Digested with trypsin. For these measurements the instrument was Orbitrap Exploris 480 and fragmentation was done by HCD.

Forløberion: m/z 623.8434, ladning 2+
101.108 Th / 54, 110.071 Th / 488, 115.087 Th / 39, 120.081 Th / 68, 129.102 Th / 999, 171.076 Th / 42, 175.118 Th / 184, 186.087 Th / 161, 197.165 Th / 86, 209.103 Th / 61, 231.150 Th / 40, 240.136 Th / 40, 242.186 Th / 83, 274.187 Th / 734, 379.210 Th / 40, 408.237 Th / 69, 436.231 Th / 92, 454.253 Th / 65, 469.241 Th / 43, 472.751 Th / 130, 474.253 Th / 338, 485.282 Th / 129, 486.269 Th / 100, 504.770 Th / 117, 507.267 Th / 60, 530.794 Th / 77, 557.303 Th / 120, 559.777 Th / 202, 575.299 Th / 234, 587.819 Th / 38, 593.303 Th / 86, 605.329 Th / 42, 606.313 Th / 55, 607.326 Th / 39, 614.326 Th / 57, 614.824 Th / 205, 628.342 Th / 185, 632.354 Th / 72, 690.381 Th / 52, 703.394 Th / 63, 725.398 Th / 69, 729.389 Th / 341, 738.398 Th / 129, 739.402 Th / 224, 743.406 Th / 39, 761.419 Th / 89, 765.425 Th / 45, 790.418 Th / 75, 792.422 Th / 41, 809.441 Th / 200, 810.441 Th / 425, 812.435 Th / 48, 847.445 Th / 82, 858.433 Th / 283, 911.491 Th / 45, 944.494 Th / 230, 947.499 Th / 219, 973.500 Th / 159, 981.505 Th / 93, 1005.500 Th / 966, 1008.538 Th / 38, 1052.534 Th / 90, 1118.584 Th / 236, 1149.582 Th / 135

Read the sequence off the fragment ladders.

The precursor's neutral mass is 1245.672 Da, given m/z 623.8434 and charge 2+.

The y series goes from the C-terminus, and its starting value is water plus a proton (19.018):
y1 175.118: +156.100 = R
y2 274.187: +99.069 = V
y4 486.269: +212.082 = tentatively D + P, order unknown
y5 557.303: +71.034 = A
y6 628.342: +71.039 = A
y7 729.389: +101.047 = T
y8 858.433: +129.044 = E
y9 1005.500: +147.067 = F
y10 1118.584: +113.084 = L/I
What remains between the final y ion and the whole peptide (MH+)? 128.10 = K

b fragments, read from the N-terminus, starting with one proton (1.007):
b2 242.186: +241.179 = tentatively K + L/I, order unknown
b(n) 690.381: +448.195 = an unassigned stretch
b(n) 761.419: +71.038 = A
b(n) 973.500: +212.081 = tentatively D + P, order unknown
Gap from the last b ion to MH+ - H2O: 255.17 = tentatively R + V, order unknown

That gives KLFETAA[212.081]VR; these steps do not settle the rest. Leu and Ile weigh the same, so both are written L.

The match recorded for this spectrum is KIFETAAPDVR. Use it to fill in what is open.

The gap of 212.081 is PD, calculated 212.080.
The peptide's calculated mass is 1245.672 Da.

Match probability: 99%
Interpreted peaks:
y_1: 175.118
y_2: 274.187
y_4: 486.269
y_5: 557.303
y_6: 628.342
y_7: 729.389
y_8: 858.433
y_9: 1005.500
y_10: 1118.584
b_2: 242.186
b_6: 690.381
b_7: 761.419
b_9: 973.500
y_4-NH3: 469.241
b_7-H2O: 743.406
a_1: 101.108
int. AAP: 240.136
F immonium: 120.081